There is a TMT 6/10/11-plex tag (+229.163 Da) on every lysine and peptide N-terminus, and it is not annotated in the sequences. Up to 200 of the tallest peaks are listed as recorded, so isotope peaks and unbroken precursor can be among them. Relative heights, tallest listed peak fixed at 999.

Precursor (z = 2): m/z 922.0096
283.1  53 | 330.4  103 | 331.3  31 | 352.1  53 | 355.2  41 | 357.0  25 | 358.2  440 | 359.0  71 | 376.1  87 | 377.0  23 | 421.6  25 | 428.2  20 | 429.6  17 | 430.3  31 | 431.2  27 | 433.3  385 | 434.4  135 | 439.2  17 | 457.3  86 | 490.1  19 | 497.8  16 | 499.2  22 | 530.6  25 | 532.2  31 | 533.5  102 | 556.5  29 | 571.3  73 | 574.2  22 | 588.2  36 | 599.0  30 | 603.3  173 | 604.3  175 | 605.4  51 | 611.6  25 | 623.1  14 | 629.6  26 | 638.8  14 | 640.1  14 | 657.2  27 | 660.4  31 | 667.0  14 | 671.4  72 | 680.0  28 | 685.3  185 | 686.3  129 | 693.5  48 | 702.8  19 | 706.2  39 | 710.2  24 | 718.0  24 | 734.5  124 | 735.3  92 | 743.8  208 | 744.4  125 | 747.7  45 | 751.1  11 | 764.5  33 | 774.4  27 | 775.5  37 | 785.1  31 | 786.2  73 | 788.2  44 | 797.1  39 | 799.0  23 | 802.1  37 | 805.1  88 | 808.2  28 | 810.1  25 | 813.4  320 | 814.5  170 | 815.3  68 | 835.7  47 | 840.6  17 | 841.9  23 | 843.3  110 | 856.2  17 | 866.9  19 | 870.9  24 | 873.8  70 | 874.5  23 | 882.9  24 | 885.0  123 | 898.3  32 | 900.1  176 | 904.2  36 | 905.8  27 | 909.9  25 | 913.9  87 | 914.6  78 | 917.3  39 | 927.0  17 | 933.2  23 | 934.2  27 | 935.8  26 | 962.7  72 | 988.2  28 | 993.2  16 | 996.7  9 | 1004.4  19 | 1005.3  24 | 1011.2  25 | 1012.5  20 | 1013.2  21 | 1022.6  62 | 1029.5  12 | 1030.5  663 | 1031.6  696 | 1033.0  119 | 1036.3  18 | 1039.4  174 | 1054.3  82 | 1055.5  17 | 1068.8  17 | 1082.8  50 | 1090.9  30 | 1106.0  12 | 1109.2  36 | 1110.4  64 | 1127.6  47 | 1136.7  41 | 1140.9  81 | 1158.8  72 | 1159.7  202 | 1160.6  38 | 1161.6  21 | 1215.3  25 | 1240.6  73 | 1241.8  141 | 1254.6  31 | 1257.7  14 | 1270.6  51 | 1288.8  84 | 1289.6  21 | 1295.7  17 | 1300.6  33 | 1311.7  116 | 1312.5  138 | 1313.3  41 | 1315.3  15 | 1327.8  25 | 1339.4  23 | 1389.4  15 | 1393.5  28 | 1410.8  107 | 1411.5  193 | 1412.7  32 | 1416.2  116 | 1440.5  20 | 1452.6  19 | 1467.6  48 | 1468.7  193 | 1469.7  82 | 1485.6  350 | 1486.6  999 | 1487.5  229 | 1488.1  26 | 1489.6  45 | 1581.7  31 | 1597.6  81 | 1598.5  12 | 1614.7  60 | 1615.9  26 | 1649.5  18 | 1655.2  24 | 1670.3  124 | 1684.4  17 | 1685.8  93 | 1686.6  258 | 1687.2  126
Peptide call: QPTEQPQAMAVGK 99%
Modified residues: only the fixed ones; Elemental formula: C74[13C]8H137N19[15N]2O24S; Theoretical neutral mass: 1842.0075 Da; Error: -1.6 ppm; Share of listed intensity explained: 29%; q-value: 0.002; Source protein: Unconventional myosin-IXb (MYO9B, Q13459); Residues: 1217-1229; Observed mass: 1842.005 Da
Marked peaks:
mz,ion
1030.5,y8
358.2,b1
433.3,y2
1485.6,y12
813.4,b5
1468.7,y12-NH3
685.3,b4
603.3,y4
814.5,b5 iso1
434.4,y2 iso1
734.5,y5 or y12-H2O^2+
1311.7,b10
1410.8,b11
376.1,y1
913.9,p-NH3^2+
1469.7,y12-NH3 iso1
1240.6,b9
377.0,y1 iso1

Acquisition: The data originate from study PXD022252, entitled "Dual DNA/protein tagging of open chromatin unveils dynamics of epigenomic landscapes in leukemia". The sample derives from Homo sapiens. Experimental condition: material: nuclear lysate; extract: streptavidin enrichment of biotin-tagged chromatin proteins. Peptides were produced with trypsin as the protease. Fragmentation by CID; spectra measured on LTQ Orbitrap. Fragment m/z values are accurate only to about 0.5.